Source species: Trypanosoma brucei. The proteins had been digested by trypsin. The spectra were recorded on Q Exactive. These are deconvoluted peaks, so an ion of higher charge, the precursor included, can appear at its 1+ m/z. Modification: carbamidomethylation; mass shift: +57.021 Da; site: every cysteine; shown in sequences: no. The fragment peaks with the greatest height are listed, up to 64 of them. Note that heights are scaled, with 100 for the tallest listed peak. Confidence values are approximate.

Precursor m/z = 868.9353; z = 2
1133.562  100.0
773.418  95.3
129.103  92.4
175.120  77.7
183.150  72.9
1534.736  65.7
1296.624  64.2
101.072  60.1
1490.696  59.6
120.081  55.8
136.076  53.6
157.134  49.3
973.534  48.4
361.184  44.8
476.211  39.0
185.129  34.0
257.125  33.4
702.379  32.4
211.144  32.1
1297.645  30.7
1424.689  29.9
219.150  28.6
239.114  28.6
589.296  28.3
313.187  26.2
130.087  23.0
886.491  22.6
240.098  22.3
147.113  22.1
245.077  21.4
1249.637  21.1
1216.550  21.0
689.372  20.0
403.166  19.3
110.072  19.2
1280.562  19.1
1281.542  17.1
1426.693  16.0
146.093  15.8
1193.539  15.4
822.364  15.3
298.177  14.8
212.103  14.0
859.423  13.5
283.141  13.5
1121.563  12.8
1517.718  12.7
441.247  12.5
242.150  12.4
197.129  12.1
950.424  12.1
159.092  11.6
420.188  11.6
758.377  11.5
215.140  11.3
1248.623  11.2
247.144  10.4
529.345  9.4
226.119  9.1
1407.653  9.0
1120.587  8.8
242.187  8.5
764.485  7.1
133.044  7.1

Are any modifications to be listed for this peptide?
No, nothing to report.

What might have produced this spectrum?
AIQQYCSIALLDADR
Conf.: 99%
Competing matches: none in contention

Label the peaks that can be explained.
175.120 y(1) | 361.184 y(3) | 476.211 y(4) | 589.296 y(5) | 702.379 y(6) | 773.418 y(7) | 973.534 y(9) | 1133.562 y(10) | 1296.624 y(11) | 1424.689 y(12) | 185.129 b(2) | 313.187 b(3) | 441.247 b(4) | 1407.653 y(12)-NH3 | 1534.736 y(13)-H2O | 157.134 a(2) | 242.150 internal IQ | 257.125 internal QQ | 420.188 internal QQY | 101.072 imm(Q) | 133.044 imm(C(cam)) | 136.076 imm(Y)

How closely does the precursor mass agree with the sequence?
Using the theoretical m/z of 868.9354, one obtains an error of -0.2 ppm.

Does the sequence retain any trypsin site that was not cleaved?
It has none.